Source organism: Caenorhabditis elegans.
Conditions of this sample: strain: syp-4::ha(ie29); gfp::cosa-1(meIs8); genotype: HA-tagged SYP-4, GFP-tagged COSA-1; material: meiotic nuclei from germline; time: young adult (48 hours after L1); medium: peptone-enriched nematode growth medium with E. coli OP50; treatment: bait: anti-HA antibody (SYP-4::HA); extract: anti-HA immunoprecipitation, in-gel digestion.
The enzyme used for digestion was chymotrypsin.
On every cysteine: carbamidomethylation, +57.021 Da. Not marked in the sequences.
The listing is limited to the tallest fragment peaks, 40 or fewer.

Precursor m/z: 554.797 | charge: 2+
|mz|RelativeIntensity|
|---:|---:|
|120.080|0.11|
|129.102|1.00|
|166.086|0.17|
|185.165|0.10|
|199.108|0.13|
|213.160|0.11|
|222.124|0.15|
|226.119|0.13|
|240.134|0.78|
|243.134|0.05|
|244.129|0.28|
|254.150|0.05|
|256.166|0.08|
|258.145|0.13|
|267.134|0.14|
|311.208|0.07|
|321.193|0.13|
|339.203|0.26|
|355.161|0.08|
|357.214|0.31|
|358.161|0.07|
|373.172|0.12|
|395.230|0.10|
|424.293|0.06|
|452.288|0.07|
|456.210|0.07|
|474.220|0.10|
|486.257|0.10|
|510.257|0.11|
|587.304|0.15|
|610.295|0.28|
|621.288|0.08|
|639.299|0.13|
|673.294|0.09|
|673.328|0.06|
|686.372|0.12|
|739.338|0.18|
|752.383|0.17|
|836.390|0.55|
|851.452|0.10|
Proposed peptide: EKVIEDKTF (99%)
Modified residues: none
Monoisotopic mass: 1107.5812 Da
Matched intensity: 45%
From protein: Zinc finger CCCH domain-containing protein 15 homolog (F27D4.4, Q93618)
Taxon: Caenorhabditis elegans
Measured neutral mass: 1107.579 Da
Residues whose order the peaks leave open: E1-K2
Interpreted peaks: imm F 120.080, y1 166.086, b2-H2O 240.134, b2 258.145, y2 267.134, b3-H2O 339.203, internal EDK-H2O 355.161, b3 357.214, internal IED 358.161, internal EDK 373.172, y3 395.230, b4-H2O 452.288, internal EDKT 474.220, internal IEDK 486.257, y4 510.257, y5-H2O 621.288, y5 639.299, y6 752.383, y7 851.452